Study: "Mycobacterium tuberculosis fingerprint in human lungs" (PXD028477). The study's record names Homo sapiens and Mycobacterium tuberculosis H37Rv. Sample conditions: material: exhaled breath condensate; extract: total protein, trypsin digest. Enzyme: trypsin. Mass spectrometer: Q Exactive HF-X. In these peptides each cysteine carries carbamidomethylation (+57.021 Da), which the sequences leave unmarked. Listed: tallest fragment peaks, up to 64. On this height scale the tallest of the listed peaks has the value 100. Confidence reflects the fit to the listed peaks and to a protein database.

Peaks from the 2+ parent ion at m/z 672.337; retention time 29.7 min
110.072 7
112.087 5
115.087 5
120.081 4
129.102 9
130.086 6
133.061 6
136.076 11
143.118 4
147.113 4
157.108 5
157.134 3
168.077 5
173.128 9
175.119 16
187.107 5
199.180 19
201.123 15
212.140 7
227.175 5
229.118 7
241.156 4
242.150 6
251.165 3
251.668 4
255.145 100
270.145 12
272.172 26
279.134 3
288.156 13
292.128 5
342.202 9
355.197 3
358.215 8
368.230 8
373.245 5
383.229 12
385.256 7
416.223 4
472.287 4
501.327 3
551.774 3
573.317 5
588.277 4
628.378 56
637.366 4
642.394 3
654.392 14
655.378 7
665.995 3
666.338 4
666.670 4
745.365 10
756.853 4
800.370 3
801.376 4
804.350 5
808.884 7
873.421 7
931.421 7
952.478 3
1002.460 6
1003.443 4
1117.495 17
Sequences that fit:
#1 IIDEQGDVMPAR, probability 95%
Mods: none; Matched intensity: 18%; From protein: Putative ligase Rv1013 (pks16, O05598); Position in protein: 373-384; Measured neutral mass: 1342.659 Da; Order not fixed by the main ion series: G6-D7, V8-A11
Interpreted peaks: {"imm R-17": 112.09, "y1-18": 157.11, "y1": 175.12, "a2": 199.18, "b2": 227.18, "b3": 342.20, "y5": 573.32, "y7": 745.37, "y8": 873.42, "y9": 1002.46, "y10": 1117.50}